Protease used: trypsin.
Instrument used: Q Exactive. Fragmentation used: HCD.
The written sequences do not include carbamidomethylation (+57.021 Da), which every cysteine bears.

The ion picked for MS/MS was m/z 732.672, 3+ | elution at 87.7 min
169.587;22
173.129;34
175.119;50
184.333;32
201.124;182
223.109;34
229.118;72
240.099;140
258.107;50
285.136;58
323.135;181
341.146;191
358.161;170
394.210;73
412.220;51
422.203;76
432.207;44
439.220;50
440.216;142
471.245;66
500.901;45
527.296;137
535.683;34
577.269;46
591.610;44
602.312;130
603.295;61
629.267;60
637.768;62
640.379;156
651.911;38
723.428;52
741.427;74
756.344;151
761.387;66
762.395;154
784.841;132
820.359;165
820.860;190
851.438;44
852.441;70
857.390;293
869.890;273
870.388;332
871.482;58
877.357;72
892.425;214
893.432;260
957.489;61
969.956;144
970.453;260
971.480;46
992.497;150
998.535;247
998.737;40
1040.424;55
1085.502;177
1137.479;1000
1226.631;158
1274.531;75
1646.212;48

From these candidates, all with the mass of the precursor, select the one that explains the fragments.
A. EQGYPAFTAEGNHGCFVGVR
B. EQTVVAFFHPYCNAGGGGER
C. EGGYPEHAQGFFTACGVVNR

B
Matched b and y ion counts: 3 for A, 12 for B and 1 for C.

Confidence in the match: 0.99
Fragment matches: {"175.12": "y1", "240.10": "b2-H2O", "258.11": "b2", "341.15": "b3-H2O", "432.21": "FFH internal", "440.22": "b4-H2O", "603.30": "y7", "629.27": "y12-NH3^2+", "637.77": "y12^2+", "784.84": "y14^2+", "820.36": "y15^2+", "820.86": "y15^2+ isotope", "869.89": "y16^2+", "870.39": "y16^2+ isotope", "877.36": "y9", "969.96": "y18^2+", "970.45": "y18^2+ isotope", "1040.42": "y10", "1137.48": "y11", "1274.53": "y12"}